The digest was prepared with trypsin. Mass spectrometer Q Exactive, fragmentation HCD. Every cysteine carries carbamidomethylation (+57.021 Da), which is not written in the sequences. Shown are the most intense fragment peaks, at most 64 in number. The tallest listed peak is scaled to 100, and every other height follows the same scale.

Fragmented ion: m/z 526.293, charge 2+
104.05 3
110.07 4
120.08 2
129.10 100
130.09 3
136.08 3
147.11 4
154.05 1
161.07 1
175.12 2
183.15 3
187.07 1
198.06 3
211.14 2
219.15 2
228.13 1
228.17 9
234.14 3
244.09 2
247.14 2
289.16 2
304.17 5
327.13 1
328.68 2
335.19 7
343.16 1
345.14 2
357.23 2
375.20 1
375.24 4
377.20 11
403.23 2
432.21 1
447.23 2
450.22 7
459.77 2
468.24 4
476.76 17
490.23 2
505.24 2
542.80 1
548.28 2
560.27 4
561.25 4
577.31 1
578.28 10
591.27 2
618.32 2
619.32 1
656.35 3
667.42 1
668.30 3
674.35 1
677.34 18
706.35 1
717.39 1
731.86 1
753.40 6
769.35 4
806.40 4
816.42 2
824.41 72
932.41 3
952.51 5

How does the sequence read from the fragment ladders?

The precursor appears at m/z 526.293 with charge 2+; its neutral mass is 1050.571 Da.

y series from the C-terminal end, starting value H2O + H+ (19.018):
y1 147.11: +128.09 = K
y2 234.14: +87.03 = S
y3 335.19: +101.05 = T
y4 450.22: +115.03 = D
y5 578.28: +128.06 = Q
y6 677.34: +99.06 = V
y7 824.41: +147.07 = F
y8 952.51: +128.10 = K
Mass difference, last y ion to MH+: 99.07 = V

The b-ion series, read from the N-terminus, with a start of 1.007 (one proton):
b2 228.17: +227.16 = a gap (could be K + V, in either order)
b3 375.24: +147.07 = F
b ion 717.39: +342.15 = a gap, not read here
Subtract the last b ion from the whole peptide (MH+, less water): 316.18 = a gap, not read here

Matched peptide: VKFVQDTSK. Calculated mass: 1050.571 Da.

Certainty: 99%
Fragment matches:
- 147.11: y1
- 234.14: y2
- 335.19: y3
- 450.22: y4
- 578.28: y5
- 677.34: y6
- 824.41: y7
- 952.51: y8
- 476.76: y8++
- 228.17: b2
- 375.24: b3
- 717.39: b6
- 129.10: y1-H2O
- 130.09: y1-NH3
- 432.21: y4-H2O
- 560.27: y5-H2O
- 561.25: y5-NH3
- 806.40: y7-H2O
- 468.24: y8-NH3++
- 211.14: b2-NH3
- 357.23: b3-H2O
- 219.15: internal FV-CO
- 228.13: internal VQ
- 244.09: internal QD
- 247.14: internal FV
- 327.13: internal QDT-H2O
- 343.16: internal VQD
- 345.14: internal QDT
- 375.20: internal FVQ
- 490.23: internal FVQD
- 120.08: imm. F
Another precursor seems to contribute: MM[+15.9949]NGGHYTYSENR [z=3] - y1 175.12, y2 289.16, y4 505.24, y5 668.30, y6 769.35, y7 932.41